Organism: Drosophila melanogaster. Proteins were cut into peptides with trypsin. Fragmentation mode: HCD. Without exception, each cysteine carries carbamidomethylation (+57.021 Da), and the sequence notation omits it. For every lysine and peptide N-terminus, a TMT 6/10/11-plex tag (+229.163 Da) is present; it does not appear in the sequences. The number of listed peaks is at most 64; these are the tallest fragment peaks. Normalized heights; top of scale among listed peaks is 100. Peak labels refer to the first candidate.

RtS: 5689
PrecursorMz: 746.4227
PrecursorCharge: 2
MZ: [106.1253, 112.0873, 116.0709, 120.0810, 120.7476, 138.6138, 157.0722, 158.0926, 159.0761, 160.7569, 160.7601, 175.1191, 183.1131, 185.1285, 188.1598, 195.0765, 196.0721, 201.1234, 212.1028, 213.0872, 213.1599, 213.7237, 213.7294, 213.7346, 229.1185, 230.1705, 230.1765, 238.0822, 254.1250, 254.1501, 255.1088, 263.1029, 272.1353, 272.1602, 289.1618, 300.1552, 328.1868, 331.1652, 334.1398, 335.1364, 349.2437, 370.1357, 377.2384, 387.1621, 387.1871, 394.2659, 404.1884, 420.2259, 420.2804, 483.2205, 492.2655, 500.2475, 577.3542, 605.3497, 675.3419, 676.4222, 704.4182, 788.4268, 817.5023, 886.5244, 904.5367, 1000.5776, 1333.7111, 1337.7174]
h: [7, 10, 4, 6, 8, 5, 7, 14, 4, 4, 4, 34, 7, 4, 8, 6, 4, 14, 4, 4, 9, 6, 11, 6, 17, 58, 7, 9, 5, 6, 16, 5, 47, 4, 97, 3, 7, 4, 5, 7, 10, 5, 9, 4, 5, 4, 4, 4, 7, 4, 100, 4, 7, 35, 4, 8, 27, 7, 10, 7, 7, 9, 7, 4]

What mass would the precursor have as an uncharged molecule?
It comes to 1490.831 Da, via (m/z − 1.00728) × 2.

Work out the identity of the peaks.
- 175.1191: y1 +R
- 289.1618: y2 +N
- 404.1884: y3 +D
- 675.3419: y6 +SAL
- 788.4268: y7 +L
- 1000.5776: y9 +LV
- 377.2384: b1 +F
- 492.2655: b2 +D
- 605.3497: b3 +L
- 704.4182: b4 +V
- 817.5023: b5 +L
- 904.5367: b6 +S
- 158.0926: y1-NH3
- 272.1353: y2-NH3
- 387.1621: y3-NH3
- 500.2475: y4-NH3
- 886.5244: b6-H2O
- 349.2437: a1
- 577.3542: a3
- 676.4222: a4
- 159.0761: int. SA
- 183.1131: int. LS-H2O
- 185.1285: int. AL
- 201.1234: int. LS
- 213.1599: int. LV
- 229.1185: int. DL
- 254.1501: int. LSA-H2O
- 272.1602: int. LSA
- 300.1552: int. ALD
- 328.1868: int. DLV
- 387.1871: int. SALD
- 112.0873: imm R-NH3
- 120.0810: imm F
- 230.1705: intact tag

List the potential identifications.
- FDLVLSALDNR - 99%

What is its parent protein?
SUMO-activating enzyme subunit (Uba2, Q7KJV6), residues 111 to 121.

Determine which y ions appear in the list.
y1, y2, y3, y6, y7 and y9.

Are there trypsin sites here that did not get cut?
No, none.